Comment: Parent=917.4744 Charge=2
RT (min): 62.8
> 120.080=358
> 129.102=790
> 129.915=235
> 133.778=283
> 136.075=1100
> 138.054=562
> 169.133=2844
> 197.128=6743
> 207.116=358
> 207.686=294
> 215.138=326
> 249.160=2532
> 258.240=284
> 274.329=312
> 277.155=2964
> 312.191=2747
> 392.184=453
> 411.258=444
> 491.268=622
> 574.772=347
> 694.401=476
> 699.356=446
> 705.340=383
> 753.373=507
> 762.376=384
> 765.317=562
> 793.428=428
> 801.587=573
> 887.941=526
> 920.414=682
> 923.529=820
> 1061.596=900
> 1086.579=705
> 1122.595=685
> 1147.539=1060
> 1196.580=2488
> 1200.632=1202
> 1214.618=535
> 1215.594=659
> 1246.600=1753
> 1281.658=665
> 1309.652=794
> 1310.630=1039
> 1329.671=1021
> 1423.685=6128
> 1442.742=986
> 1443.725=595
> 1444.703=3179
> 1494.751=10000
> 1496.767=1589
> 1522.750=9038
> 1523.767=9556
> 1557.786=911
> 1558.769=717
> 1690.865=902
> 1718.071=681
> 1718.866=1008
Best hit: IYLDENYERINVPVP (prob. 0.99)
Mass error: +1.8 ppm; Order not fixed by the main ion series: I1-Y2, E8-I10
Peak labels:
m/z 1494.751: a12
m/z 1522.750: b12
m/z 197.128: y2-H2O
m/z 1423.685: b11
m/z 1444.703: y12
m/z 277.155: b2
m/z 312.191: y3
m/z 249.160: a2
m/z 1200.632: y10
m/z 136.075: Imm-Y
m/z 1329.671: y11
m/z 1718.866: b14
m/z 1557.786: y13
m/z 1690.865: a14
m/z 923.529: y8
m/z 1309.652: b10
m/z 1086.579: y9
m/z 753.373: b12-NH3++
m/z 411.258: y4
m/z 215.138: y2

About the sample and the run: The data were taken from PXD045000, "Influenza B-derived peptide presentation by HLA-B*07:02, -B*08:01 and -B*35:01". Organism: Homo sapiens. Sample conditions: strain: C1R.B*07:02; material: B-lymphoblastoid cells; genotype: transfected with HLA-B*07:02; treatment: uninfected; extract: HLA class I peptides immunopurified with W6/32 antibody; fraction: pool 6. Note that the peptides were measured with no protease digestion. Data acquired on Q Exactive.